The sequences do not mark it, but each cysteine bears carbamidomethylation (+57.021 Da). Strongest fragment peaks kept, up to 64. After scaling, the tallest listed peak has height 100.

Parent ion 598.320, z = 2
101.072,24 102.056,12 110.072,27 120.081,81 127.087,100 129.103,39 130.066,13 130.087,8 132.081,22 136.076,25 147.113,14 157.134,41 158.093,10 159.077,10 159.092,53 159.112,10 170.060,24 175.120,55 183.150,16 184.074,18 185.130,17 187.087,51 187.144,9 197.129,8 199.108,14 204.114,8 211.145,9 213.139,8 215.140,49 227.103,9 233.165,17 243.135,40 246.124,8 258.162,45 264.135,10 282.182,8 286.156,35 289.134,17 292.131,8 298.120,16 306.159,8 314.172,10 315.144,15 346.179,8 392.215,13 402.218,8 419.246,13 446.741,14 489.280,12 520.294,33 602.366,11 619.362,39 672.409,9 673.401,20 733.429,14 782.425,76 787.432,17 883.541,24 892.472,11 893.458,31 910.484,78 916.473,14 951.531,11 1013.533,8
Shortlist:
1. VWQYVTLMR | very strong
Calculated mass: 1194.6219 Da
Backbone bonds with an ion: 7 of 8
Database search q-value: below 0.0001
Protein match: Nucleolar GTP-binding protein 2 (nog-2, Q7SHR8)
Residues: 362-370
Residues the ladder does not order: V1-W2
Peaks accounted for: y7 at 910.484; y6 at 782.425; y1 at 175.120; immonium W at 159.092; a2 at 258.162; y5 at 619.362; b2 at 286.156; y4 at 520.294; y7-NH3 at 893.458; immonium Y at 136.076; immonium Q at 101.072; y2-NH3 at 289.134; y7-H2O++ at 446.741; y3 at 419.246; y7-H2O at 892.472; y1-NH3 at 158.093; y2 at 306.159; y3-NH3 at 402.218; int. TLM at 346.179

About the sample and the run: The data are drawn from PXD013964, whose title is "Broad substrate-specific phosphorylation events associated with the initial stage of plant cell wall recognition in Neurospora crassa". Sample organism: Neurospora crassa. The sample: strain: FGSC 2489; genotype: wild type; medium: Vogel's salts, pre-grown on 2% sucrose; treatment: D-xylose; dose: 2 mM; time: 2 minute. The proteins had been digested by trypsin. Measurements were performed with Q Exactive as the instrument.